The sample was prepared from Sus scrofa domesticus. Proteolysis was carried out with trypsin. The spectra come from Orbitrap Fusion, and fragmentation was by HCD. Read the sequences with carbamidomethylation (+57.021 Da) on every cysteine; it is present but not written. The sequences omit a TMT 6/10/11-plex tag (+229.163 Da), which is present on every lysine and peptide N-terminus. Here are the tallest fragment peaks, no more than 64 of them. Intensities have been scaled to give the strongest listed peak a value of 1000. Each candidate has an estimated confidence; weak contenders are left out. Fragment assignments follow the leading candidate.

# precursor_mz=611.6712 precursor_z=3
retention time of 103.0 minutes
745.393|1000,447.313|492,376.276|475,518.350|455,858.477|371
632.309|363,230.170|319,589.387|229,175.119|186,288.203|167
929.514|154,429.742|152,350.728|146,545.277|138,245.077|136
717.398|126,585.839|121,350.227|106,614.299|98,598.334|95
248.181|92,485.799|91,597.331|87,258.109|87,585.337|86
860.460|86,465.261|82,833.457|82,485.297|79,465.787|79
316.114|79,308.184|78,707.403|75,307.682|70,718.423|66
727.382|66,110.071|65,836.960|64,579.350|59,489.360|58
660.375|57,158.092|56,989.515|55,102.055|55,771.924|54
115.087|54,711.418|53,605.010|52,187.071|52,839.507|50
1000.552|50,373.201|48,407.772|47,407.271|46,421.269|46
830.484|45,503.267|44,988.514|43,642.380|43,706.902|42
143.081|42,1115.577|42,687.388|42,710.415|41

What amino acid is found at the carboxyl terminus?
The residue is lysine (K).

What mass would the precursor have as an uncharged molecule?
Mass (neutral) 1831.992 Da, computed as (m/z − 1.00728) × 3.

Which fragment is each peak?
y1 +K (376.276) | y2 +A (447.313) | y3 +A (518.350) | y4 +A (589.387) | y5 +E (718.423) | y6 +D (833.457) | b3 +AED (545.277) | b4 +S (632.309) | b5 +L (745.393) | b6 +L (858.477) | b7 +A (929.514) | b8 +A (1000.552) | b9 +D (1115.577) | b4-H2O (614.299) | b5-H2O (727.382) | a5 (717.398) | a6 (830.484) | int. AA-CO (115.087) | int. AA (143.081) | int. AD (187.071) | int. ED (245.077) | int. AAD (258.109) | int. ADE (316.114) | imm(E) (102.055) | intact tag (230.170)

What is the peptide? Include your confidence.
AEDSLLAADEAAAK - 0.99

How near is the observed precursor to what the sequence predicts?
Calculated m/z 611.6717 implies an error of -0.8 ppm.

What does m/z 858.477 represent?
The peak at m/z 858.477 is assigned to b6, which represents the first 6 residues (AEDSLL), charge 1+.

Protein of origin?
Tropomyosin 1 (TPM1, A0A8D0TM08), residues 90 to 103.

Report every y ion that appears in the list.
y1, y2, y3, y4, y5 and y6.